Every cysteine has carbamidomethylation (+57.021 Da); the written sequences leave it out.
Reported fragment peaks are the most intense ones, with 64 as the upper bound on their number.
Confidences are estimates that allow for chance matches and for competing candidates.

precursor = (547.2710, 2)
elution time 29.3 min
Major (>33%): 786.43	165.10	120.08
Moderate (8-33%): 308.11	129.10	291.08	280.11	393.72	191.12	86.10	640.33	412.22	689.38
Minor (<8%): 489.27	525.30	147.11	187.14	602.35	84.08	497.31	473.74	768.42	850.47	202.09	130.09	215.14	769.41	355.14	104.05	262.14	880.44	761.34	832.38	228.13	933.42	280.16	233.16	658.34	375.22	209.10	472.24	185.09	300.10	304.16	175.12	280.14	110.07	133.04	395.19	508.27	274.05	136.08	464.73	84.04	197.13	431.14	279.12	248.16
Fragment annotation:
imm K-NH3 84.08
imm L/I 86.10
imm F 120.08
y1-H2O 129.10
y1-NH3 130.09
imm C(cam) 133.04
y1 147.11
PS internal 185.09
LN internal 228.13
y2 262.14
a2 280.11
b2 308.11
y3 375.22
y7++ 393.72
PSLN internal 412.22
y8-H2O++ 464.73
y4-NH3 472.24
y8++ 473.74
y4 489.27
PSLNL internal 525.30
y5 602.35
PSLNLD internal 640.33
y6 689.38
y7-H2O 768.42
y7-NH3 769.41
y7 786.43
Shortlist:
1) FCPSLNLDK, firm
Modified residues: only the fixed ones; Elemental formula: C48H76N12O15S; Monoisotopic mass: 1092.5274 Da; Bonds covered: 8 of 8; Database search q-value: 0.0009; Order not shown by the fragments: none

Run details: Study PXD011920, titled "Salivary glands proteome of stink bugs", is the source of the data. Sample conditions: material: salivary glands (mature females); extract: soluble protein, trypsin digest. Digestion protease: trypsin. Analysis was carried out on Q Exactive Plus.